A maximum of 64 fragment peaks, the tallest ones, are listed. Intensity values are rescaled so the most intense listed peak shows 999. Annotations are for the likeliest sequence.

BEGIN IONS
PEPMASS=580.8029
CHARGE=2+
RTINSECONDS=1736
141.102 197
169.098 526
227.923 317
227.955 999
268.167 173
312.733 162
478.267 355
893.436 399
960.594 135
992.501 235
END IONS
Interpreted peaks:
- 169.098: b2
- 893.436: y8
- 478.267: y4
- 992.501: y9
- 141.102: a2
- 268.167: b3
ID: PAVTQDAPSFK
Confidence: 0.90
Chemical formula: C52H81N13O17
Bond coverage: 3 of 10
Measured neutral mass: 1159.591 Da
Cleavage: one end was not made by the enzyme
Residues whose order the peaks leave open: P1-A2, T4-A7, P8-K11

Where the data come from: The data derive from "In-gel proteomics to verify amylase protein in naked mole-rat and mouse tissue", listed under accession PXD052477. Organisms in this study: Mus musculus and Heterocephalus glaber. The study asks how naked mole-rat hearts handle glycogen under anoxia and whether amylase protein is present in naked mole-rat and mouse organs. Heart, liver and brain homogenates from both species were separated by SDS-PAGE, and bands in the expected amylase size ranges were excised and analysed by proteomics to verify amylase. Sample conditions: extract: in-gel tryptic digest. Enzyme: trypsin. Acquisition details: instrument Orbitrap Exploris 480, fragmentation HCD.